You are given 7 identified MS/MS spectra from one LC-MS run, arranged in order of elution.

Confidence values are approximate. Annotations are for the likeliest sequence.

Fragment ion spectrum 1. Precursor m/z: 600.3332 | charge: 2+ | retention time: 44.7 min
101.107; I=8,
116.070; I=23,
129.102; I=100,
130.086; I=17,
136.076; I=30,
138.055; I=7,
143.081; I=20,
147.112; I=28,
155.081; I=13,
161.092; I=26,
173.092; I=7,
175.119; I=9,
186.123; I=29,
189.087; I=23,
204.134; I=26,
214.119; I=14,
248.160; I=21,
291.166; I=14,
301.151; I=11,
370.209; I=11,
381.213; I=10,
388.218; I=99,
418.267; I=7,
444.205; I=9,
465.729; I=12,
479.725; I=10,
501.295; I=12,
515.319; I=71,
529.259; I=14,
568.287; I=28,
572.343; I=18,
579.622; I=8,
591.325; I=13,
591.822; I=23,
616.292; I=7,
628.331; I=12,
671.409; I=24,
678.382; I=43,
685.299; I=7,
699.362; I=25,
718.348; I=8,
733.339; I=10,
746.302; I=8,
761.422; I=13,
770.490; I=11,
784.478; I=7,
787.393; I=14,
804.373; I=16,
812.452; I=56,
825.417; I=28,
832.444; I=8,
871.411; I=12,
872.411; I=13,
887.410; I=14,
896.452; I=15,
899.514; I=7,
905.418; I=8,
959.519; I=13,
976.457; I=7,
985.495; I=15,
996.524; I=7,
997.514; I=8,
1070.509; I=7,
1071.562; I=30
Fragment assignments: 129.10 -> y1-H2O | 388.22 -> y4 | 812.45 -> b8 | 1071.56 -> y11 | 186.12 -> b2 | 147.11 -> y1 | 204.13 -> y2 | 699.36 -> b7 | 671.41 -> y7 | 591.82 -> precursor-NH3^2+ | 572.34 -> y6 | 130.09 -> y1-NH3 | 291.17 -> y3 | 529.26 -> b5 | 591.33 -> precursor-H2O^2+ | 501.30 -> y5 | 628.33 -> b6 | 301.15 -> b3 | 770.49 -> y8 | 370.21 -> y4-H2O | 101.11 -> a1 | 997.51 -> y10-NH3 | 996.52 -> b10 | 899.51 -> y9
Possible identities:
  KGDEVVALPSGK, 0.99
Formula: C52H90N14O18; Error: -3.3 ppm; Bonds covered: 11 of 11; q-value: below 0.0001; Species: Bacteroides intestinalis
Probable co-eluting peptide: STTDKAEATAM[Oxidation]YPGITK [z=3] - 189.09 -> b2 | 248.16 -> y2 | 418.27 -> y4 | 515.32 -> y5 | 678.38 -> y6 | 733.34 -> b7 | 804.37 -> b8 | 825.42 -> y7 | 896.45 -> y8 | 905.42 -> b9 | 976.46 -> b10

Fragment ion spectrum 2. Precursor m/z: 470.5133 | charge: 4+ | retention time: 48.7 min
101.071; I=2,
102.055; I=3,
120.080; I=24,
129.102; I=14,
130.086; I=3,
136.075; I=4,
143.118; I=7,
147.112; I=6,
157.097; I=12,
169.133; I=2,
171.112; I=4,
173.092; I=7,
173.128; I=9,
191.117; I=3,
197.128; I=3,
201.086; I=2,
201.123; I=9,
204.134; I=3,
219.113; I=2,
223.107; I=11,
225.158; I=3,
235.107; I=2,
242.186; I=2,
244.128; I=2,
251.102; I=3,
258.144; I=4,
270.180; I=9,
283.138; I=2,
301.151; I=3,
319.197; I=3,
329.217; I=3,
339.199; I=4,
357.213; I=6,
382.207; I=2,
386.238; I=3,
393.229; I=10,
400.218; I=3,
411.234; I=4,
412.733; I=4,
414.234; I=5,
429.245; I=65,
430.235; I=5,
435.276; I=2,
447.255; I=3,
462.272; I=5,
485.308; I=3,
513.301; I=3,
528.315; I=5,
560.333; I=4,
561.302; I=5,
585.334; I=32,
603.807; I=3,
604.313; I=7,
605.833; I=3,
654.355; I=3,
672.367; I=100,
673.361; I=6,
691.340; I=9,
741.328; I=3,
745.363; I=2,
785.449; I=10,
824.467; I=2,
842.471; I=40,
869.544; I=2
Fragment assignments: 429.25 -> y4-H2O | 120.08 -> imm. F | 129.10 -> y1-H2O | 201.12 -> y2-NH3 | 147.11 -> y1 | 560.33 -> y5 | 136.08 -> imm. Y | 191.12 -> a2 | 447.26 -> y4 | 102.06 -> imm. E | 301.15 -> int QTA | 319.20 -> y3 | 130.09 -> y1-NH3 | 603.81 -> b10^2+ | 283.14 -> int QTA-H2O | 869.54 -> y8 | 219.11 -> b2 | 435.28 -> y8^2+ | 101.07 -> imm. Q
Possible identities:
  FANKEEYKPVIIQTAK, 0.90
Formula: C87H139N21O25; Error: -0.5 ppm; Bonds covered: 7 of 15; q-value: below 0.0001
Probable co-eluting peptide: VGISGVPGAGK [z=2] - 157.10 -> b2 | 204.13 -> y2 | 270.18 -> b3 | 357.21 -> b4 | 414.23 -> b5 | 513.30 -> b6 | 528.32 -> y6 | 585.33 -> y7 | 672.37 -> y8 | 785.45 -> y9 | 842.47 -> y10

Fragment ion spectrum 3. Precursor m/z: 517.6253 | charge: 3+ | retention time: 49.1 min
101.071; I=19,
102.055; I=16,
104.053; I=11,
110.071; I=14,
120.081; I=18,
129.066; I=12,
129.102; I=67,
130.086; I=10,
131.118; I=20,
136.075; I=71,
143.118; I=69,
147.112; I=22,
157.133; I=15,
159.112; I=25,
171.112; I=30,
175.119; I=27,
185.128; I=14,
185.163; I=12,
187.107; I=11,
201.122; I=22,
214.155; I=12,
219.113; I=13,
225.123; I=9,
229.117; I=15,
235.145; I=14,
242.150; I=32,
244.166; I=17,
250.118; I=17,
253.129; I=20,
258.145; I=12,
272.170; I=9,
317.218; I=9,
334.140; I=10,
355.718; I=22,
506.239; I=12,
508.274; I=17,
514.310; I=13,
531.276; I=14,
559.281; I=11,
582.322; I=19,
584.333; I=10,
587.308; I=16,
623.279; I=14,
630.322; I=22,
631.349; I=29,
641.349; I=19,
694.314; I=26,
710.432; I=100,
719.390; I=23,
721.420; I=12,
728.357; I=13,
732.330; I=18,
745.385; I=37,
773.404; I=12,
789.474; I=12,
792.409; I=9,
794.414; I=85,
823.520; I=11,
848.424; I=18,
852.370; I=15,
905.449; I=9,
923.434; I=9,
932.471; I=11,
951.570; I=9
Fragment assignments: 710.43 -> y6 | 143.12 -> a2 | 171.11 -> b2 | 631.35 -> b12-H2O^2+ | 175.12 -> y1 | 719.39 -> y13^2+ | 355.72 -> y6^2+ | 101.07 -> imm. Q | 641.35 -> y11^2+ | 102.06 -> imm. E | 514.31 -> y4 | 728.36 -> b7 | 823.52 -> y7 | 584.33 -> y10^2+ | 951.57 -> y8 | 272.17 -> y2
Possible identities:
  LGVNSEQIPVNKPR, 0.99
Formula: C67H115N21O21; Error: -2.3 ppm; Bonds covered: 10 of 13; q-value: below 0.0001
Probable co-eluting peptide: KALPGDYIATM[Oxidation]EAR [z=3] - 582.32 -> b6 | 623.28 -> y5 | 694.31 -> y6 | 745.39 -> b7

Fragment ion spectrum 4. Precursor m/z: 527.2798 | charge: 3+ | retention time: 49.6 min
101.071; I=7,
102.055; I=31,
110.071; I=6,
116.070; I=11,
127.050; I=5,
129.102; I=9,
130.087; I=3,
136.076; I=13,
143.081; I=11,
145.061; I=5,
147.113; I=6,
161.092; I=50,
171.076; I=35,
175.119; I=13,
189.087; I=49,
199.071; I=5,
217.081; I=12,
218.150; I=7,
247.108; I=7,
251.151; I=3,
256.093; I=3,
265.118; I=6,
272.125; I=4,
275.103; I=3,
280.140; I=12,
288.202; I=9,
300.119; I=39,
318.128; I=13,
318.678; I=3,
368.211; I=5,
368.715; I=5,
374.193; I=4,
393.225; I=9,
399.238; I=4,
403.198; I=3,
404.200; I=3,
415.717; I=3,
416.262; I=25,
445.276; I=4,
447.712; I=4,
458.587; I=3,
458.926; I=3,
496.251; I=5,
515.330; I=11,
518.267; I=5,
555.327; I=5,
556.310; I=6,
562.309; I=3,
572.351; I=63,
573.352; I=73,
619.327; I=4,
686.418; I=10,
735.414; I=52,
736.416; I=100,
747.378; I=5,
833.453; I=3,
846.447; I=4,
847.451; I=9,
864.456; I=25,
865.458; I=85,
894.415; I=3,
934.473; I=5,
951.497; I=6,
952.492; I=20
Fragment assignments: 102.06 -> imm. E | 280.14 -> b3 | 143.08 -> b2 | 686.42 -> y6 | 129.10 -> y1-H2O | 393.23 -> b4 | 101.07 -> imm. Q | 218.15 -> y2 | 556.31 -> y5-NH3 | 147.11 -> y1 | 110.07 -> imm. H | 747.38 -> b7 | 447.71 -> b8^2+ | 374.19 -> b7^2+ | 445.28 -> y4 | 833.45 -> y7 | 130.09 -> y1-NH3 | 894.42 -> b8
Possible identities:
  AAHLPEQM[Oxidation]IQNIAK, 0.90
Formula: C68H114N20O21S; Error: -0.8 ppm; Bonds covered: 8 of 13; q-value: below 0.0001
Probable co-eluting peptide: TSEYGVQLR [z=2] - 175.12 -> y1 | 189.09 -> b2 | 288.20 -> y2 | 318.13 -> b3 | 416.26 -> y3 | 515.33 -> y4 | 572.35 -> y5 | 735.41 -> y6 | 864.46 -> y7

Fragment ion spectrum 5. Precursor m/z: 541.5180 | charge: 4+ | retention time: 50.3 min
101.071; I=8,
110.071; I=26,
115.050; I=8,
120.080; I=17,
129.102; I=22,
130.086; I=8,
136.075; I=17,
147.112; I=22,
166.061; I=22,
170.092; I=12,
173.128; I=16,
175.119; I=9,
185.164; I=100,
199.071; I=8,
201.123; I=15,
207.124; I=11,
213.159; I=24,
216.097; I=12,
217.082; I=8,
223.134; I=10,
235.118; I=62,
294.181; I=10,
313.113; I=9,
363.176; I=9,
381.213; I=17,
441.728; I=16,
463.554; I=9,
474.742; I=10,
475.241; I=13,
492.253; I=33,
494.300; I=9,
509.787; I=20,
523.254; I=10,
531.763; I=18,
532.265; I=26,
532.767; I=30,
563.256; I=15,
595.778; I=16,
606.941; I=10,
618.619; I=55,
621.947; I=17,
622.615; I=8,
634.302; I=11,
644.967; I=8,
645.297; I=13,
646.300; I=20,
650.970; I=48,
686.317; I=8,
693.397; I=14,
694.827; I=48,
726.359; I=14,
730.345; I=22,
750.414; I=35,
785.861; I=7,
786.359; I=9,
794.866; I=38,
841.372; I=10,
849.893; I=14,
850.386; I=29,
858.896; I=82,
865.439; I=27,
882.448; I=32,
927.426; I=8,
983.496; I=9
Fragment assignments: 185.16 -> a2 | 858.90 -> y14^2+ | 235.12 -> int PH | 618.62 -> y15^3+ | 650.97 -> y16^3+ | 694.83 -> y11^2+ | 794.87 -> y13^2+ | 850.39 -> y14-NH3^2+ | 110.07 -> imm. H | 213.16 -> b2 | 730.35 -> y12^2+ | 646.30 -> y10^2+ | 595.78 -> y9^2+ | 563.26 -> int PHQEA | 849.89 -> y14-H2O^2+ | 207.12 -> int PH-CO | 223.13 -> y3^2+ | 363.18 -> int PHQ | 786.36 -> y6-NH3 | 175.12 -> y1 | 463.55 -> y11^3+ | 101.07 -> imm. Q | 686.32 -> y11-NH3^2+ | 927.43 -> y15^2+ | 785.86 -> y13-H2O^2+
Possible identities:
  LVPHQEAPTNIC[Carbamidomethyl]WGDRNR, 0.99
Formula: C92H143N31O28S; Error: -0.5 ppm; Bonds covered: 10 of 17; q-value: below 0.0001
Probable co-eluting peptide: GGTDGAQLSFK [z=2] - 115.05 -> b2 | 147.11 -> y1 | 216.10 -> b3 | 294.18 -> y2 | 381.21 -> y3 | 750.41 -> y7 | 865.44 -> y8

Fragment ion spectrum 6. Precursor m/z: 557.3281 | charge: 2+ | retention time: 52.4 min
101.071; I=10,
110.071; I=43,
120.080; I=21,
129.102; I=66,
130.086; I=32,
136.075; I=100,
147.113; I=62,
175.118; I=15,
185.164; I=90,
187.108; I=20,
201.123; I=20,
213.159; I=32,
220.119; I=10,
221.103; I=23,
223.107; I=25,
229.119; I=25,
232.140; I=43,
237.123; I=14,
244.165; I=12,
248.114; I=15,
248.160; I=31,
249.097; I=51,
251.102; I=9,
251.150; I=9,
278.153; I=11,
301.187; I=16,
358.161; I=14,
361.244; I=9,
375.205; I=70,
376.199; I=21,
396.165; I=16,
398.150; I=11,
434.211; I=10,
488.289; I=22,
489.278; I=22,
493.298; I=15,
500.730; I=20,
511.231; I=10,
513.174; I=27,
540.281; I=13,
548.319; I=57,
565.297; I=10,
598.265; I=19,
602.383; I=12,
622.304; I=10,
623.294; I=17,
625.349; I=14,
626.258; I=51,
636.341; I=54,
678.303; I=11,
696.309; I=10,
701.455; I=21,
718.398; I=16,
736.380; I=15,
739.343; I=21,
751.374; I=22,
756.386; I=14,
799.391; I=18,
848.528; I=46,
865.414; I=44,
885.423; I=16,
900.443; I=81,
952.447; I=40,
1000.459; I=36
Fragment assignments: 375.21 -> int FVQ | 129.10 -> y1-H2O | 147.11 -> y1 | 548.32 -> precursor-H2O^2+ | 249.10 -> b2-NH3 | 848.53 -> y7 | 110.07 -> imm. H | 130.09 -> y1-NH3 | 248.16 -> y2 | 488.29 -> int FVQL | 701.46 -> y6 | 120.08 -> imm. F | 623.29 -> b5-NH3 | 396.17 -> b3-NH3 | 493.30 -> y8^2+ | 248.11 -> b2-H2O | 736.38 -> b6-NH3 | 602.38 -> y5 | 101.07 -> a1 | 622.30 -> b5-H2O | 361.24 -> y3
Possible identities:
  QHFVQLLTK, 0.90
Formula: C52H84N14O13; Error: +6.7 ppm; Bonds covered: 7 of 8; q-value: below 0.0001
Probable co-eluting peptide: YSNDFLNSR [z=2] - 175.12 -> y1 | 251.10 -> b2 | 489.28 -> y4 | 636.34 -> y5 | 751.37 -> y6 | 865.41 -> y7 | 952.45 -> y8

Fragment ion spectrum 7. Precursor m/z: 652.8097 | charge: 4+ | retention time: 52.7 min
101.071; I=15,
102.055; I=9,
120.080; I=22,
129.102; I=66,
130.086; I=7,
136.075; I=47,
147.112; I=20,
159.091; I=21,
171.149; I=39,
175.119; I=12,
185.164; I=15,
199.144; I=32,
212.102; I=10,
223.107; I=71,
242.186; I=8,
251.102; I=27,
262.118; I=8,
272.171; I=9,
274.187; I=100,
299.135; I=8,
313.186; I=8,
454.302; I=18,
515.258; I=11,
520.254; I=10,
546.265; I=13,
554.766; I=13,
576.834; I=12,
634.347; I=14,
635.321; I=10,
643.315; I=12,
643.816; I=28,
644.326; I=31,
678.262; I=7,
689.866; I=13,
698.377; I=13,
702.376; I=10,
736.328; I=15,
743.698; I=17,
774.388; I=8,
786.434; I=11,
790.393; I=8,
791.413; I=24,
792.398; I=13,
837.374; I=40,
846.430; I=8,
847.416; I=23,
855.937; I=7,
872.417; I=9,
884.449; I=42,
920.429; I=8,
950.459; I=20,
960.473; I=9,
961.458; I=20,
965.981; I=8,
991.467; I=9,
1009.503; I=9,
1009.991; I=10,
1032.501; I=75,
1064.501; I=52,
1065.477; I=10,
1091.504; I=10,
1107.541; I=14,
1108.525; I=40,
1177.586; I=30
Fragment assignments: 223.11 -> a2 | 129.10 -> y1-H2O | 136.08 -> imm. Y | 884.45 -> y15^2+ | 644.33 -> y16^3+ | 251.10 -> b2 | 791.41 -> y13^2+ | 159.09 -> imm. W | 147.11 -> y1 | 454.30 -> y4 | 743.70 -> y19^3+ | 101.07 -> imm. Q | 634.35 -> y11^2+ | 698.38 -> y12^2+ | 689.87 -> y12-NH3^2+ | 576.83 -> y10^2+ | 1009.50 -> y17^2+ | 102.06 -> imm. E | 965.98 -> y16^2+ | 299.14 -> int PNS | 130.09 -> y1-NH3 | 855.94 -> y14^2+
Possible identities:
  SYEPNSYGEWQDSPEKKEPPLK, 0.99
Formula: C117H170N28O40; Error: -1.2 ppm; Bonds covered: 12 of 21; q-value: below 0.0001
Probable co-eluting peptide: KLNLTTDMDVR [z=2] - 175.12 -> y1 | 242.19 -> b2 | 274.19 -> y2 | 520.25 -> y4 | 736.33 -> y6 | 786.43 -> b7 | 837.37 -> y7 | 950.46 -> y8 | 1032.50 -> b9 | 1064.50 -> y9 | 1177.59 -> y10

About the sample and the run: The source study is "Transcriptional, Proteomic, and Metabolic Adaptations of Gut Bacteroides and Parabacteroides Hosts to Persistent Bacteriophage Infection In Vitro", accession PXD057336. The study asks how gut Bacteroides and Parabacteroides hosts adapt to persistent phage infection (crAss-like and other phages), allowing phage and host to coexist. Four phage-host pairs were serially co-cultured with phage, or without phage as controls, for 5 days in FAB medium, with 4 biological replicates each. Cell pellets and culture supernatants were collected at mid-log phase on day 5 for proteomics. Pellets and lyophilized supernatants were lysed in SDS/TEAB, reduced with DTT, alkylated with IAA and trypsin-digested on S-Trap columns. 1D nanoLC-MS/MS ran on a 75 cm C18 column with a 140 min gradient on an Orbitrap Exploris 480, top-15 DDA. Protein cleavage by trypsin. Tandem mass spectra were obtained on Orbitrap Exploris 480 by means of HCD fragmentation.